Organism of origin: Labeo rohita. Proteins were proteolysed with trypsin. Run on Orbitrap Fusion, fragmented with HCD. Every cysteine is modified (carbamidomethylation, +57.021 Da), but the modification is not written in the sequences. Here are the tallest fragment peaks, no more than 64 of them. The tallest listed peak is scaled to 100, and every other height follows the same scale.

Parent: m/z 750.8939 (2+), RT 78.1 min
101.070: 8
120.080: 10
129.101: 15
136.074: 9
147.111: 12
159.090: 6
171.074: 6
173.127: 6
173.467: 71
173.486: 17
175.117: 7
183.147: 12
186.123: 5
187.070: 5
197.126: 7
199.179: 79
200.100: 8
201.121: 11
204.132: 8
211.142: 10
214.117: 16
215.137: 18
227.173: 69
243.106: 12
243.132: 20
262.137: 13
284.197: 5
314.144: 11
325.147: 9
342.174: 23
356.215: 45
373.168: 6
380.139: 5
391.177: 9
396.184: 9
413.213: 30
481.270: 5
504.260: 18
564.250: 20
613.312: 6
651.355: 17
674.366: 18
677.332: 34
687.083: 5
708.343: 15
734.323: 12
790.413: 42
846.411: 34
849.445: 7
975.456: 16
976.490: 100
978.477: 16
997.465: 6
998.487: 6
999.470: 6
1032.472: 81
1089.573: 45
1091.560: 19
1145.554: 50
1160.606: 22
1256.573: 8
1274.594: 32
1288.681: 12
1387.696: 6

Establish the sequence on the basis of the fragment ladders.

The precursor at m/z 750.8939 with charge 2+ has a neutral mass of 1499.773 Da.

The y series is read from the C-terminus and starts from water plus a proton (19.018):
y1 147.111: +128.093 = K
y2 262.137: +115.026 = D
y3 391.177: +129.040 = E
y4 504.260: +113.083 = L/I
y6 674.366: +170.106 = a gap that could be A + V, or G + L/I
y8 846.411: +172.045 = a gap that could be D + G
y9 975.456: +129.045 = E
y10 1032.472: +57.016 = G
y11 1145.554: +113.082 = L/I
y12 1274.594: +129.040 = E
y13 1387.696: +113.102 = L/I
Delta mass, final y ion to intact peptide (MH+): 113.08 = L/I

b ladder (N-terminus first), start = proton (1.007):
b2 227.173: +226.166 = maybe L/I + L/I
b3 356.215: +129.042 = E

Putting the steps together: LLELGE<172.045><170.106>LEDK. This is not a full sequence. L stands for leucine or isoleucine, which have the same mass.

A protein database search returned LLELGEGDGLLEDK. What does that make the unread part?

The gap of 172.045 is GD, calculated 172.048.
The gap of 170.106 is GL, calculated 170.106.
The peptide's calculated mass is 1499.772 Da.

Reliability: confident
Explained peaks:
- 1032.47: y10
- 199.18: a2
- 227.17: b2
- 1145.55: y11
- 356.22: b3
- 846.41: y8
- 1274.59: y12
- 504.26: y4
- 674.37: y6
- 975.46: y9
- 129.10: y1-H2O
- 262.14: y2
- 147.11: y1
- 391.18: y3
- 1256.57: y12-H2O
- 373.17: y3-H2O
- 1387.70: y13
- 284.20: int GLL
Looks chimeric with: VNQAIWLLCTGAR (2+), giving y1 175.12, b2 214.12, b3 342.17, b4 413.21, y5 564.25, y6 677.33, y7 790.41, y8 976.49, y9 1089.57, y10 1160.61